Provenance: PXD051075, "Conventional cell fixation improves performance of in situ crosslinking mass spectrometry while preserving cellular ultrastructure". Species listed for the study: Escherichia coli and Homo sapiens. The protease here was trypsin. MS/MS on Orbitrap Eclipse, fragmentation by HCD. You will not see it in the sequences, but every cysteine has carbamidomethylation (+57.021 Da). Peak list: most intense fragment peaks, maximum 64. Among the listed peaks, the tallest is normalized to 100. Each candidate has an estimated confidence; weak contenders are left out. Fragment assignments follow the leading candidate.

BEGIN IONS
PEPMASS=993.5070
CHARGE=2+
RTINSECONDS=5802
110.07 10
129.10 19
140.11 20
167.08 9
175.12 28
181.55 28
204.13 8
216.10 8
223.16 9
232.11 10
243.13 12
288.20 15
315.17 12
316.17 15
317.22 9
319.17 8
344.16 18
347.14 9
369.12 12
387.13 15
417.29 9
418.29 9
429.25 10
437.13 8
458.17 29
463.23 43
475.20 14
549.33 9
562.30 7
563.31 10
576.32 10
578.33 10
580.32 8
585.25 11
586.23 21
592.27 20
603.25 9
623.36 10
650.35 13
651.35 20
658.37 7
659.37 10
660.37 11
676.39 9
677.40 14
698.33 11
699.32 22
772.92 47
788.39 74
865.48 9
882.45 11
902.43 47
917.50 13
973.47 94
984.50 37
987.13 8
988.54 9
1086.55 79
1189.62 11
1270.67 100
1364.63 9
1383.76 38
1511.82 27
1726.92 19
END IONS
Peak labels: y1 = 175.12, y3 = 319.17, y5 = 463.23, y6 = 592.27, y8 = 788.39, y9 = 902.43, y10 = 973.47, y11 = 1086.55, y12 = 1270.67, y13 = 1383.76, y14 = 1511.82, y17 = 1726.92, b3 = 347.14, b5 = 475.20, b6 = 603.25, b4-NH3 = 387.13, b5-NH3 = 458.17, b6-H2O = 585.25, b6-NH3 = 586.23, b7-H2O = 698.33, b7-NH3 = 699.32, b8-H2O = 882.45, a2 = 232.11, precursor-H2O^2 = 984.50, SGA internal = 216.10, SGAQ internal = 344.16
Candidates, best first:
#1 QMSGAQIK[Propionyl]IANPVEGSSGR (prob. 90%)
PTMs: propionylation on K8
Chemical formula: C82H140N26O29S
Calculated mass: 1985.0000 Da
Intensity explained: 63%
Bonds covered: 13 of 18
Protein: Poly(rC)-binding protein 1 (PCBP1, Q15365)
Precursor neutral mass: 1984.999 Da
Order not shown by the fragments: Q1-M2, G4-A5, P12-V13, G15-S16, S17-G18